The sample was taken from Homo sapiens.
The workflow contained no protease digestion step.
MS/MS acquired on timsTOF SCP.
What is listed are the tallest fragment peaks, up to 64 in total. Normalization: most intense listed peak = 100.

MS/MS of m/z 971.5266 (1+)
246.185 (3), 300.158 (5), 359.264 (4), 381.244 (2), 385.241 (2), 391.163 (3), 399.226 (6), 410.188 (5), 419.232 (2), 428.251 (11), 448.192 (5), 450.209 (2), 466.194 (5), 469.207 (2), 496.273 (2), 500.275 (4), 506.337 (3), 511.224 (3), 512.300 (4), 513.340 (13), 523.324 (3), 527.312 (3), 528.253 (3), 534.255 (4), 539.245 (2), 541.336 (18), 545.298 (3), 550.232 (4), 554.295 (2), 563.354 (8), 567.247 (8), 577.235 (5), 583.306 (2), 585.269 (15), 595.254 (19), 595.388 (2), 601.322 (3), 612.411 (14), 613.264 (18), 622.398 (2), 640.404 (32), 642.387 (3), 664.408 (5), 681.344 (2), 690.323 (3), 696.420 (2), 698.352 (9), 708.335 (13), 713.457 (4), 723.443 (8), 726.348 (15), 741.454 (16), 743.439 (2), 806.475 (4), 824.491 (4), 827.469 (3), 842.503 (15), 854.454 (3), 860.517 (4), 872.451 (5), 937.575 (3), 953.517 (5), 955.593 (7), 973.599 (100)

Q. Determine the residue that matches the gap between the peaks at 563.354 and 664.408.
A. Between the peaks lies a gap of 101.054, matching threonine (T), for which the residue mass is 101.048.

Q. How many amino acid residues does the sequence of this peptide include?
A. The peptide has 9 residues.

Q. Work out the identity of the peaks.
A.
y2 +KV 246.185
y3 +I 359.264
y4 +F 506.337
y5 +G 563.354
y6 +T 664.408
y7 +Y 827.469
b5 466.194
b6 +F 613.264
b7 +I 726.348
b8 +K 854.454
b4-H2O 391.163
b5-H2O 448.192
b6-H2O 595.254
b7-H2O 708.335
a6 585.269
a7 698.352
precursor-H2O 953.517
TGFI internal 419.232
YTGF internal 469.207

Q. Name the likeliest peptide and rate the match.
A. GSYTGFIKV, 99%